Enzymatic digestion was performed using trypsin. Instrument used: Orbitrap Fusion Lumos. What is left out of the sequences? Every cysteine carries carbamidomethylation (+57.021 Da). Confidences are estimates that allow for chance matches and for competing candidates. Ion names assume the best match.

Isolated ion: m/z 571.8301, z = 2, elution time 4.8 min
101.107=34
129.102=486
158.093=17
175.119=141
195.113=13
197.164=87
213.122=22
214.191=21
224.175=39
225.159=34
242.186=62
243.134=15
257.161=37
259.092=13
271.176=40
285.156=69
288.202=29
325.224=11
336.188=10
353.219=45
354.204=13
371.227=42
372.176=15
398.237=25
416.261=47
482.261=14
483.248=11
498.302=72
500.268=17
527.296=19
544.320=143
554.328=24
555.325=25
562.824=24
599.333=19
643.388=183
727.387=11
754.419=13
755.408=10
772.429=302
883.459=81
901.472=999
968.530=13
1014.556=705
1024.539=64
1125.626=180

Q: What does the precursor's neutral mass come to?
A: 1141.646 Da, calculated as (m/z − 1.00728) × 2.

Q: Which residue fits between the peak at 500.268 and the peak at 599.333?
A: For a gap of 99.065, the match is valine (V), with residue mass 99.068.

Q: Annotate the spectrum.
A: y1+ at 175.119; y2+ at 288.202; y3+ at 416.261; y4+ at 544.320; y5+ at 643.388; y6+ at 772.429; y7+ at 901.472; y8+ at 1014.556; b2+ at 242.186; b3+ at 371.227; b4+ at 500.268; b5+ at 599.333; b8+ at 968.530; y1-NH3+ at 158.093; y2-NH3+ at 271.176; y4-NH3+ at 527.296; y6-H2O+ at 754.419; y6-NH3+ at 755.408; y7-H2O+ at 883.459; b2-H2O+ at 224.175; b2-NH3+ at 225.159; b3-H2O+ at 353.219; b3-NH3+ at 354.204; b4-H2O+ at 482.261; b4-NH3+ at 483.248; a1+ at 101.107; a2+ at 214.191; p-H2O++ at 562.824; LE internal at 243.134; EE internal at 259.092; LEE internal at 372.176

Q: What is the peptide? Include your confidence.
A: KLEEVQQLR
Confidence in the match: secure, 99%
Other candidates: none found

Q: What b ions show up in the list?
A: b2, b3, b4, b5 and b8.

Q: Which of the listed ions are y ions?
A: y1, y2, y3, y4, y5, y6, y7 and y8.